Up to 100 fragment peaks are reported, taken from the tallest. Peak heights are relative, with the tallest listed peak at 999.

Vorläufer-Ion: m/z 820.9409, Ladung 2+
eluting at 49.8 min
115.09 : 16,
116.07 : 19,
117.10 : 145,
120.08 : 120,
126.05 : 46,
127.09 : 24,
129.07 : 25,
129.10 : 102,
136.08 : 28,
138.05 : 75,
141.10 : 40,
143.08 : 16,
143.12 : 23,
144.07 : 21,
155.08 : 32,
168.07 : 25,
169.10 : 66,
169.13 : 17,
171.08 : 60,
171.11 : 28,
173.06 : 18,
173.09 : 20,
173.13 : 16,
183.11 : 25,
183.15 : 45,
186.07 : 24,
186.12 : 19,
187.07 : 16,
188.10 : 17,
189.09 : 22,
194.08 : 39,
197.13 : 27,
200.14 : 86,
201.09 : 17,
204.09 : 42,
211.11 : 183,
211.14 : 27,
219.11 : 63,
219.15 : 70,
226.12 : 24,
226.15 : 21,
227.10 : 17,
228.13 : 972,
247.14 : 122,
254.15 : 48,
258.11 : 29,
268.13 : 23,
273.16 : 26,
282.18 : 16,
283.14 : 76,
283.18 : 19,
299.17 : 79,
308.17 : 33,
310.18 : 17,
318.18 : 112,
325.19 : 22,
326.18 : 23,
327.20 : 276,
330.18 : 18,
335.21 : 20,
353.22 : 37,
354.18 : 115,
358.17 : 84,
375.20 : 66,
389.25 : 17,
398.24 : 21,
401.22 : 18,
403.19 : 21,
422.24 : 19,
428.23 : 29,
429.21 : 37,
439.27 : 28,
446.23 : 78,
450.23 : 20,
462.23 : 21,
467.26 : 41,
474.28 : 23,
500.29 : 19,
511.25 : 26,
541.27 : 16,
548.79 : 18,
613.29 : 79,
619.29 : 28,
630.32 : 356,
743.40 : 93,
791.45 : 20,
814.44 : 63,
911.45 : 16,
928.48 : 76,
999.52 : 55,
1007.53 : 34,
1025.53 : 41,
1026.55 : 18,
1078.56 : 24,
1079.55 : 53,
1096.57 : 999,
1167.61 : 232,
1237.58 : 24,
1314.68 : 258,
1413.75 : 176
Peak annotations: Imm-F (120.08), int(AP-CO) (141.10), int(AP) (169.10), a2 (200.14), y2-H2O (201.09), b2-NH3 (211.11), int(FA) (219.11), int(VF-CO) (219.15), b2 (228.13), int(VF) (247.14), int(ALP) (282.18), int(PAN) (283.14), int(NAL) (299.17), b3-NH3 (310.18), int(VFA) (318.18), b3 (327.20), int(ALPA) (353.22), int(APAN) (354.18), int(QVF) (375.20), y4 (462.23), int(PANAL) (467.26), int(PARSE) (541.27), y11(2+) (548.79), y6-NH3 (613.29), y6 (630.32), y7 (743.40), y8 (814.44), y9-NH3 (911.45), y9 (928.48), y10 (999.52), y11-H2O (1078.56), y11-NH3 (1079.55), y11 (1096.57), y12 (1167.61), y13 (1314.68), y14 (1413.75)
Suggested sequence: VQVFAPANALPARSEA - 99%
Monoisotopic mass: 1639.8682 Da
Error: -0.6 ppm
Share of listed intensity explained: 72%
From protein: Phosphoinositide-3-kinase-interacting protein 1 (PIK3IP1, Q96FE7)
Position in protein: 128-143
Protein's organism: Homo sapiens

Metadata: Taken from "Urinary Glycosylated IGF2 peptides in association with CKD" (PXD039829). The sample analysed here came from Homo sapiens. Conditions of this sample: material: urine; method: CE-MS/MS, Orbitrap Velos, positive mode, HCD. Which protease was used? None; the peptides were measured undigested.